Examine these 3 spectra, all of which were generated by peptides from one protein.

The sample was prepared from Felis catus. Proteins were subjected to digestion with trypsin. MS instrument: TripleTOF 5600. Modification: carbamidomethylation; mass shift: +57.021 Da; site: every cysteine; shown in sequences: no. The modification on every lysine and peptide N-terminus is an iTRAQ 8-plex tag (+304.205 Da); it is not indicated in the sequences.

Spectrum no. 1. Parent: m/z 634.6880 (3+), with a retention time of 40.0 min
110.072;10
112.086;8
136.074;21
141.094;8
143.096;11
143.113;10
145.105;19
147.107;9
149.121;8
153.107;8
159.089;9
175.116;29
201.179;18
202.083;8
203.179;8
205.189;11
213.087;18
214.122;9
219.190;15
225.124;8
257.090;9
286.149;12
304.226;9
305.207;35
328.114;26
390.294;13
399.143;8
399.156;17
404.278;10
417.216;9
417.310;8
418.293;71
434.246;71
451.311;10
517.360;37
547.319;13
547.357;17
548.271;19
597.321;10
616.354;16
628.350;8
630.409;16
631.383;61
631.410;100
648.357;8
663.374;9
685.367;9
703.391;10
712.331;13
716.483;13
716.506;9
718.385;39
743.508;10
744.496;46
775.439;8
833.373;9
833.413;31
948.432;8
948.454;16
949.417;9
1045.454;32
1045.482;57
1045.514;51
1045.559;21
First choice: IVNLLPDDAVNSATR
Confidence in the match: near certain, 99%
Interpreted peaks:
mz,ion
175.116,y1
548.271,y5
718.385,y7
833.413,y8
417.216,y8(2+)
948.432,y9
1045.482,y10
418.293,b1
517.360,b2
631.410,b3
744.496,b4
390.294,a1
328.114,internal-PDD
112.086,immonium R-NH3

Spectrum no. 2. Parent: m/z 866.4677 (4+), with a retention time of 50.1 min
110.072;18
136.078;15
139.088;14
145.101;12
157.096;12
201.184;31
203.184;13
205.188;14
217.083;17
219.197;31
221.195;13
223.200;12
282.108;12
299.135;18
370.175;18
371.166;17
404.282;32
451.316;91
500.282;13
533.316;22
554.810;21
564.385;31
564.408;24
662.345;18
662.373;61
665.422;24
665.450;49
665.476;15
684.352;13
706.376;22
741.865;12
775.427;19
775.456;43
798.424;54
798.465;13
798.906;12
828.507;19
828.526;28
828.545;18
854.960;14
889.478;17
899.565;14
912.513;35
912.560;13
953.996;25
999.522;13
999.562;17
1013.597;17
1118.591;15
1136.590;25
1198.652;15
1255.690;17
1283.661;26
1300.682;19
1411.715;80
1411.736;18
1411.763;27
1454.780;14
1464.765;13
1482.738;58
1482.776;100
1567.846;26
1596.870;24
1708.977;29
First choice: VEEIHSHFQALISEINNPSNAYTLK
Confidence in the match: near certain, 99%
Interpreted peaks:
mz,ion
451.316,y1
564.408,y2
665.450,y3
828.507,y4
899.565,y5
1013.597,y6
404.282,b1
533.316,b2
662.373,b3
775.456,b4
912.513,b5
999.522,b6
500.282,b6(2+)
1136.590,b7
1283.661,b8
1411.736,b9
706.376,b9(2+)
1482.776,b10
798.424,b11(2+)
854.960,b12(2+)
1118.591,b7-H2O
1464.765,b10-H2O
889.478,b13-H2O(2+)
953.996,b14-H2O(2+)
1454.780,a10
217.083,internal-SE
299.135,internal-NPS
370.175,internal-PSNA
110.072,immonium H
136.078,immonium Y

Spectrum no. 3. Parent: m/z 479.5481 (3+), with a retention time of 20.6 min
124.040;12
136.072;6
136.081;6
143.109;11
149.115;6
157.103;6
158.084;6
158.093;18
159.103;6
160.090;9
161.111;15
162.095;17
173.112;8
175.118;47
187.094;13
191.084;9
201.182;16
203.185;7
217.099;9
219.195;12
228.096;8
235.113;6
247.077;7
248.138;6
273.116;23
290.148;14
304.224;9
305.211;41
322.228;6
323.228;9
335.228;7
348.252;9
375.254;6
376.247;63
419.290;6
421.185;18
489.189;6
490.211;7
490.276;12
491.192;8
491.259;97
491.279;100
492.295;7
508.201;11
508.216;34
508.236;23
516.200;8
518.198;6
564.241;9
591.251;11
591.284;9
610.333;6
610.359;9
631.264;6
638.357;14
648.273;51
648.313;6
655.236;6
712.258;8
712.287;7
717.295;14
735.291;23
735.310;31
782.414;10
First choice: ADFSGM[Oxidation]SMDR
Confidence in the match: near certain, 99%
Interpreted peaks:
mz,ion
175.118,y1
290.148,y2
421.185,y3
508.216,y4
712.287,y6
376.247,b1
491.279,b2
638.357,b3
158.093,y1-NH3
273.116,y2-NH3
490.211,y4-H2O
491.192,y4-NH3
735.310,y7-CH4SO
348.252,a1
610.359,a3
305.211,intact tag

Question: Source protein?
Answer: Serpin B10 (SERPINB10, A0ABI7X796).

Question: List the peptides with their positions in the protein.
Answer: VEEIHSHFQALISEINNPSNAYTLK (84-108), IVNLLPDDAVNSATR (165-179), ADFSGMSMDR (319-328).

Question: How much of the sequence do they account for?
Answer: A total of 50 of 396 residues (13%).